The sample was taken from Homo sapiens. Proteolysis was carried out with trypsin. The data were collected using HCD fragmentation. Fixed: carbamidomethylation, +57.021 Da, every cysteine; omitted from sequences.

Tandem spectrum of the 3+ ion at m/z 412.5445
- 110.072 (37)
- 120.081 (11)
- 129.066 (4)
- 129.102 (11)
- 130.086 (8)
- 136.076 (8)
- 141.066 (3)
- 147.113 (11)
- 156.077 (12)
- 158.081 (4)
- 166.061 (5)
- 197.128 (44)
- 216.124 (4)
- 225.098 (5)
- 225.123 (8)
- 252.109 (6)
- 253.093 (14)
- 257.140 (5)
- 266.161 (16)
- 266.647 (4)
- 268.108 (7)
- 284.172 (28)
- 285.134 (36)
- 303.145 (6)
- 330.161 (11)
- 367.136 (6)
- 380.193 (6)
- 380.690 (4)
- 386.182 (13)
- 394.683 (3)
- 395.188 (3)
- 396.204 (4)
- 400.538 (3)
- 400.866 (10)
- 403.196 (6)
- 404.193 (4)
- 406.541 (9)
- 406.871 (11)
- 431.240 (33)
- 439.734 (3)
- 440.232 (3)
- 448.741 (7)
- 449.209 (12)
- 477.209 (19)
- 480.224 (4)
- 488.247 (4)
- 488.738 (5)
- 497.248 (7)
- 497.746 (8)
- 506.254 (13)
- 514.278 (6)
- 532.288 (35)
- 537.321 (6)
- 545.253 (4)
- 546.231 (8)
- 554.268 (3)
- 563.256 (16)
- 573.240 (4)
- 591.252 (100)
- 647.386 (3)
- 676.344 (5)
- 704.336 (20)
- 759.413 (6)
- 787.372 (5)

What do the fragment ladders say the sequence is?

Precursor m/z = 412.5445, charge = 3+, neutral mass = 1234.612 Da.

In the y series, reading runs from the C-terminus and begins at water plus a proton (19.018):
y1 147.113: +128.095 = K
y2 284.172: +137.059 = H
y3 431.240: +147.068 = F
y4 532.288: +101.048 = T
y6 759.413: +227.125 = a gap that fits A + R, or L/I + N, or Q + V (order open)
Going from the last y ion to the whole peptide (MH+): 476.21 = residues not identified by this step

b-ion ladder, read starting at the N-terminus, from a single proton (1.007):
b(n) 225.123: +224.116 = residues not identified by this step
b(n) 477.209: +252.086 = a gap that fits D + H (order open)
b(n) 591.252: +114.043 = N
b(n) 704.336: +113.084 = L/I

Putting the steps together: [224.116][252.086]NLTFHK. This is not a full sequence. Mass does not tell L from I, so L stands for either.

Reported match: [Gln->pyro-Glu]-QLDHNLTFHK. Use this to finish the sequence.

Gap 224.116 -> [Gln->pyro-Glu]-QL (224.116)
Gap 252.086 -> DH (252.086)
The peptide's calculated mass is 1234.609 Da.

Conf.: 99%
Fragment annotation:
m/z 147.113: y1
m/z 284.172: y2
m/z 431.240: y3
m/z 216.124: y3²⁺
m/z 532.288: y4
m/z 266.647: y4²⁺
m/z 759.413: y6
m/z 448.741: y7²⁺
m/z 506.254: y8²⁺
m/z 225.123: b2
m/z 477.209: b4
m/z 591.252: b5
m/z 704.336: b6
m/z 403.196: b7²⁺
m/z 129.102: y1-H2O
m/z 130.086: y1-NH3
m/z 266.161: y2-H2O
m/z 514.278: y4-H2O
m/z 439.734: y7-H2O²⁺
m/z 497.248: y8-H2O²⁺
m/z 497.746: y8-NH3²⁺
m/z 573.240: b5-H2O
m/z 787.372: b7-H2O
m/z 394.683: b7-NH3²⁺
m/z 197.128: a2
m/z 563.256: a5
m/z 676.344: a6
m/z 406.541: precursor-H2O³⁺
m/z 406.871: precursor-NH3³⁺
m/z 225.098: int(DH-CO)
m/z 252.109: int(HN)
m/z 253.093: int(DH)
m/z 257.140: int(FH-CO)
m/z 285.134: int(FH)
m/z 367.136: int(DHN)
m/z 386.182: int(TFH)
m/z 480.224: int(LDHN)
m/z 110.072: imm H
m/z 120.081: imm F
m/z 395.188: b7-NH3²⁺+i
m/z 440.232: y7-H2O²⁺+i